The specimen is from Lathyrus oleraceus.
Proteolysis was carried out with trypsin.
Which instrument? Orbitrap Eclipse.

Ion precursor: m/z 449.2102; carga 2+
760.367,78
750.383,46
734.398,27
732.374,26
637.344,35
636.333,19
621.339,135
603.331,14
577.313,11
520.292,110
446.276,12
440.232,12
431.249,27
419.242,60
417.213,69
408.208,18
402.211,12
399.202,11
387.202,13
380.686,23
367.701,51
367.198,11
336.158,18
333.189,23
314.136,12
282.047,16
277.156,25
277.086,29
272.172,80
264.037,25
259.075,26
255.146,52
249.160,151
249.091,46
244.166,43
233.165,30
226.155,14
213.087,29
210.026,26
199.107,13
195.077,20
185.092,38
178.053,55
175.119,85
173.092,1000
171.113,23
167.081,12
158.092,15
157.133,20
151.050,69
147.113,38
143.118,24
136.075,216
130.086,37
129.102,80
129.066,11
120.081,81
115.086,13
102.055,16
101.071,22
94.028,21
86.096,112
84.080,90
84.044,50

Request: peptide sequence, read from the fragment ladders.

The precursor m/z of 449.2102 at charge 2+ translates to a neutral mass of 896.406 Da.

y series, C-terminal end first, starting from the mass of water plus a proton (19.018):
y1 175.119: +156.101 = R
y2 272.172: +97.053 = P
y3 419.242: +147.070 = F
y4 520.292: +101.050 = T
y5 621.339: +101.047 = T
y6 750.383: +129.044 = E
Mass difference, last y ion to MH+: 147.03 = M(+15.99)

Match = M[+15.9949]ETTFPR, mass (calc.) = 896.406 Da.

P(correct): 0.99
Fragment annotation: 621.339 y5+, 520.292 y4+, 175.119 y1+, 120.081 F immonium, 272.172 y2+, 417.213 parent-CH4SO++, 419.242 y3+, 255.146 y2-NH3+, 84.044 E-H2O immonium, 249.091 a2+, 750.383 y6+, 277.086 b2+, 213.087 b2-CH4SO+, 732.374 y6-H2O+, 259.075 b2-H2O+, 102.055 E immonium, 158.092 y1-NH3+, 603.331 y5-H2O+, 314.136 b3-CH4SO+, 402.211 y3-NH3+